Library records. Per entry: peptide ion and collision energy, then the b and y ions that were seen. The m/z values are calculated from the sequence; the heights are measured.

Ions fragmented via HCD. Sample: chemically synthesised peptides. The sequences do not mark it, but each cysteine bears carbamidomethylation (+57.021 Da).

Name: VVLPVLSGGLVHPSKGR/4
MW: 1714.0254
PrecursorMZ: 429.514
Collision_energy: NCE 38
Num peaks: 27
175.119 9 y1
199.144 26 b2
224.137 1 y4(2+)
232.140 4 y2
272.664 6 y5(2+)
312.228 12 b3
341.193 16 y6(2+)
360.235 3 y3
390.727 2 y7(2+)
409.281 14 b4
436.258 4 y13(3+)
447.267 11 y4
447.269 11 y8(2+)
475.780 4 y9(2+)
504.291 7 y10(2+)
508.349 6 b5
514.312 1 b16(3+)
544.320 100 y5
547.807 10 y11(2+)
604.349 2 y12(2+)
681.379 30 y6
780.448 10 y7
893.532 1 y8
950.553 1 y9
1007.574 1 y10
1094.607 2 y11
1207.691 1 y12

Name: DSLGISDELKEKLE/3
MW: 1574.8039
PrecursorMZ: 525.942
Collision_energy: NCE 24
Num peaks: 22
148.060 3 y1
203.066 11 b2
261.145 2 y2
316.150 2 b3
373.172 4 b4
380.234 1 y6(2+)
389.239 1 y3
444.755 1 y7(2+)
486.256 1 b5
502.269 1 y8(2+)
518.282 1 y4
545.785 20 y9(2+)
573.288 1 b6
602.327 14 y10(2+)
630.838 100 y11(2+)
646.377 1 y5
687.380 32 y12(2+)
730.896 1 y13(2+)
759.461 1 y6
888.504 1 y7
1003.531 1 y8
1090.563 1 y9

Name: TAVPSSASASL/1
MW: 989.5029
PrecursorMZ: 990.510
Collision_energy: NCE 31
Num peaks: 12
173.092 10 b2
219.134 2 y2
272.160 9 b3
377.203 2 y4
448.240 3 y5
535.272 4 y6
543.277 3 b6
614.314 9 b7
701.346 24 b8
719.357 100 y8
772.384 2 b9
818.425 9 y9

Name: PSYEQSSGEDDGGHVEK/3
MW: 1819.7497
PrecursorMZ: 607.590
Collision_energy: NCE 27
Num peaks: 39
147.113 28 y1
185.092 40 b2
256.645 6 y4(2+)
276.155 32 y2
285.156 4 y5(2+)
313.666 43 y6(2+)
348.155 15 b3
371.180 36 y7(2+)
375.224 23 y3
428.693 53 y8(2+)
477.198 43 b4
493.215 17 y9(2+)
512.283 10 y4
521.725 47 y10(2+)
565.241 34 y11(2+)
569.304 13 y5
605.257 60 b5
608.757 36 y12(2+)
626.326 56 y6
672.787 26 y13(2+)
692.289 30 b6
723.774 31 b14(2+)
737.308 21 y14(2+)
741.353 58 y7
773.308 15 b15(2+)
779.321 15 b7
818.840 58 y15(2+)
836.342 20 b8
837.829 27 b16(2+)
856.380 100 y8
862.356 69 y16(2+)
965.385 13 b9
985.422 17 y9
1042.444 44 y10
1080.412 12 b10
1129.476 18 y11
1195.439 8 b11
1216.508 14 y12
1309.481 3 b13